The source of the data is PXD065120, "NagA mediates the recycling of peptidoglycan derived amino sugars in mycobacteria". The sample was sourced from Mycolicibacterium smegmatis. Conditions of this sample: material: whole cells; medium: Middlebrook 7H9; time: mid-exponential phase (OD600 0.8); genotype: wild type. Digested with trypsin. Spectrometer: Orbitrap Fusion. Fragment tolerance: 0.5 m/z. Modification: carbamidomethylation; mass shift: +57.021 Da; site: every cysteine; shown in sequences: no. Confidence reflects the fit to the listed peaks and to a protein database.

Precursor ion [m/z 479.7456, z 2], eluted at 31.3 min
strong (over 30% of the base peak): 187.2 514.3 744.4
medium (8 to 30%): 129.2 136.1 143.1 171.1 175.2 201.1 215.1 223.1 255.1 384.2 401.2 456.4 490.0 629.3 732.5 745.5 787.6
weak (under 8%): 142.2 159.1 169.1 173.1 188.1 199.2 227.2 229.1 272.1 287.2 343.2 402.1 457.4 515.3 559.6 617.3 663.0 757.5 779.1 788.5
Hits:
- TIDDIPER | 0.99
PTMs: none
Chemical formula: C40H67N11O16
Share of listed intensity explained: 54%
Bond coverage: 5 of 7
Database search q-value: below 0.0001
From protein: DNA ligase A (ligA, A0QUW7)
Order taken from the database: T1-I2, P6-E7
Fragment matches:
mz,ion
187.2,a(2)
514.3,y(4)
744.4,y(6)
175.2,y(1)
745.5,y(6) iso1
629.3,y(5)
384.2,y(3)-NH3
401.2,y(3)
215.1,b(2)
515.3,y(4) iso1
287.2,y(2)-NH3